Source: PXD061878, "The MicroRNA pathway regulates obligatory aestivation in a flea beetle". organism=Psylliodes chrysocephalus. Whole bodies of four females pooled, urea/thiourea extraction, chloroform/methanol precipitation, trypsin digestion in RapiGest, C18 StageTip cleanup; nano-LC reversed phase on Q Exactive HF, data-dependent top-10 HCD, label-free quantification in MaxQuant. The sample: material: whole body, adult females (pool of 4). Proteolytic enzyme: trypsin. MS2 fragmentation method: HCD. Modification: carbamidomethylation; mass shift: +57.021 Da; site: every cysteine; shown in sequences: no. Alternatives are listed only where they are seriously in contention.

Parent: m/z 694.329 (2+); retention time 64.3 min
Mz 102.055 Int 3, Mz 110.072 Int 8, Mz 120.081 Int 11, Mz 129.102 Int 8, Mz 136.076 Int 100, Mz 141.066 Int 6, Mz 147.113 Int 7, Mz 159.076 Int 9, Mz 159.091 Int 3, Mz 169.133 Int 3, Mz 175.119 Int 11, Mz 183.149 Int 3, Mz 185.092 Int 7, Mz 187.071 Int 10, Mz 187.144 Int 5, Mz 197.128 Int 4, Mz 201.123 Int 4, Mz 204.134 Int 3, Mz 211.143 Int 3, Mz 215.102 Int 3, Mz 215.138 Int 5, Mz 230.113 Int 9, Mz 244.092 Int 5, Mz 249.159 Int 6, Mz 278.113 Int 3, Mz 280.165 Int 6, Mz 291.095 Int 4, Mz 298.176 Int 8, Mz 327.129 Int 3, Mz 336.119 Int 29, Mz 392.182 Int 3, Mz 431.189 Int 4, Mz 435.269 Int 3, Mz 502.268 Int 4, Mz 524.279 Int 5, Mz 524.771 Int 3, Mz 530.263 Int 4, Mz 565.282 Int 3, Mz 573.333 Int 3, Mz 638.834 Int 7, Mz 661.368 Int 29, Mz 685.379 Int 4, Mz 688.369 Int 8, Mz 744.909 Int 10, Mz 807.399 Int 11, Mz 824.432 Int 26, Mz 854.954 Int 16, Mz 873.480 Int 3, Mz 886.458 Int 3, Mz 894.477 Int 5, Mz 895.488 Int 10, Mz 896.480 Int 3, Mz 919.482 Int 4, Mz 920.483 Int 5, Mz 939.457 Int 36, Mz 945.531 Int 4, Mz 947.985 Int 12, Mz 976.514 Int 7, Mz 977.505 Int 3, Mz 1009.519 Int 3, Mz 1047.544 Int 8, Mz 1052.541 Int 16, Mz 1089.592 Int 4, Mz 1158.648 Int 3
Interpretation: DGYIDYPEFIR
Posterior probability: 99%
Modified residues: none
Molecular formula: C65H90N14O20
Calculated monoisotopic mass: 1386.6456 Da
Intensity explained: 50%
Cleavages seen: 6 of 10
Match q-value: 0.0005
Precursor neutral mass: 1386.643 Da
Matched peaks:
102.055: imm E
120.081: imm F
136.076: imm Y
175.119: y1
336.119: b3
392.182: int(YID)
431.189: b4-18
435.269: y3
661.368: y5
807.399: y6-17
824.432: y6
939.457: y7
1052.541: y8